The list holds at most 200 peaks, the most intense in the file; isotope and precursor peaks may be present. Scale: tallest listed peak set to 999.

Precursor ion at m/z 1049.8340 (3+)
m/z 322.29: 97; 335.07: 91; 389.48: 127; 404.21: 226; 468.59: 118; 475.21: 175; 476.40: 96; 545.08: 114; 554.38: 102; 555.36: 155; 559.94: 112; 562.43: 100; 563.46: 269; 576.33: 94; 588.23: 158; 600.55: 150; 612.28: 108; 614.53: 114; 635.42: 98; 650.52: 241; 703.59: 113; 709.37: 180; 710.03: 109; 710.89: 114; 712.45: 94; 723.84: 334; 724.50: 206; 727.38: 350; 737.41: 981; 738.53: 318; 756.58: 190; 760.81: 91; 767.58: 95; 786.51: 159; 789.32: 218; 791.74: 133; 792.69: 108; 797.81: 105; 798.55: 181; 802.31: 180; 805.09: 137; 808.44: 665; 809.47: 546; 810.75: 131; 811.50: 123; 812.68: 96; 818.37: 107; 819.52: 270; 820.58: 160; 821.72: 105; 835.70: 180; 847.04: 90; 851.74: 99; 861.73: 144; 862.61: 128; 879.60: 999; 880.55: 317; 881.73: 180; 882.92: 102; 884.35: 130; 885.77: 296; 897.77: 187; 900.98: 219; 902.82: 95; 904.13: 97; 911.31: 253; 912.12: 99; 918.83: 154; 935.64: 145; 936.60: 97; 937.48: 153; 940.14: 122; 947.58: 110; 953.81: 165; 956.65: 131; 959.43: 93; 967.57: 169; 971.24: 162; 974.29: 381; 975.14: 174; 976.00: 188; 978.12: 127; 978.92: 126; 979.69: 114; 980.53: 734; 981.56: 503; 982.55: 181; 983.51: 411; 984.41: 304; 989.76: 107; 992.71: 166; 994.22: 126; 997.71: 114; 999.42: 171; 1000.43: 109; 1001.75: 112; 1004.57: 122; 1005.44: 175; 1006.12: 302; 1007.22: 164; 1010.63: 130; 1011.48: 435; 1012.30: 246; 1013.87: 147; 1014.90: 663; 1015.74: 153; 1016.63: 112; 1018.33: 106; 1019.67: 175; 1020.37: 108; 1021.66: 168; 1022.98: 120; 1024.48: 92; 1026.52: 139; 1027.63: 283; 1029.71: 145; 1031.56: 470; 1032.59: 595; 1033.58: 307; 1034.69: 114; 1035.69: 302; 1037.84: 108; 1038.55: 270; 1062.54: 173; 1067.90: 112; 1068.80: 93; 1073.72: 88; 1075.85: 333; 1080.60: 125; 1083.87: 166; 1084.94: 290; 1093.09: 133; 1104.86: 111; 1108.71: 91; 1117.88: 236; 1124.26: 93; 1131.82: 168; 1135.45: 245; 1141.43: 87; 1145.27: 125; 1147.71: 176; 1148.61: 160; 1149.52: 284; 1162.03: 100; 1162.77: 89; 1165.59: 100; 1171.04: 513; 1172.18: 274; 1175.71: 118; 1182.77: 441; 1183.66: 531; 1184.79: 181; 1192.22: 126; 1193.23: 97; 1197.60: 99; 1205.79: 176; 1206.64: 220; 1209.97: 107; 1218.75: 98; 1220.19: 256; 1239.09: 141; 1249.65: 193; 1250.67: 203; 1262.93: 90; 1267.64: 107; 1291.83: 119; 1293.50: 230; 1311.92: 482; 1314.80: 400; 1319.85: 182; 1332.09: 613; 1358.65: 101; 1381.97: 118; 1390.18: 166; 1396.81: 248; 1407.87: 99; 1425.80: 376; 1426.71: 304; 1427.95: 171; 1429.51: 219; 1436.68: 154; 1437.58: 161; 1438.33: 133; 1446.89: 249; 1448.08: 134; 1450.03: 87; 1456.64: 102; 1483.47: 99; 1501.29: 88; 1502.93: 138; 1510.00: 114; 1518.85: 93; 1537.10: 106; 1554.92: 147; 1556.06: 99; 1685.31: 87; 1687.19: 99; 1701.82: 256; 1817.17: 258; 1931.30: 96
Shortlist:
* D[Dehydrated]IKEKLC[Carbamidomethyl]YVALDFENEM[Oxidation]ATAASSSSLEK, probability 30%
* DIKE[Dehydrated]KLC[Carbamidomethyl]YVALDFENEM[Oxidation]ATAASSSSLEK, probability 20%
* DIKEKLC[Carbamidomethyl]YVALD[Dehydrated]FENEM[Oxidation]ATAASSSSLEK, probability 10%
* DIKEKLC[Carbamidomethyl]YVALDFE[Dehydrated]NEM[Oxidation]ATAASSSSLEK, probability 10%
The site of the modification is ambiguous.
Peak identities (first sequence):
mz,ion
737.41,y(7)
808.44,y(8)
879.60,y(9)
980.53,y(10)
1220.19,y(22)^2
709.37,b(6)
1032.59,b(8)
1171.04,b(20)^2
1249.65,b(22)^2
1436.68,b(26)^2
1501.29,b(27)^2
738.53,y(7) M+1
880.55,y(9) M+1
981.56,y(10) M+1
1033.58,b(8) M+1

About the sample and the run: In terms of species, the sample is from Mus musculus. Sample details: strain: C57BL/6J; material: soleus muscle; treatment: hypergravity. Digestion of the proteins employed trypsin. The data come from LTQ Orbitrap Elite. The fragment scans are low resolution (about ±0.5 m/z).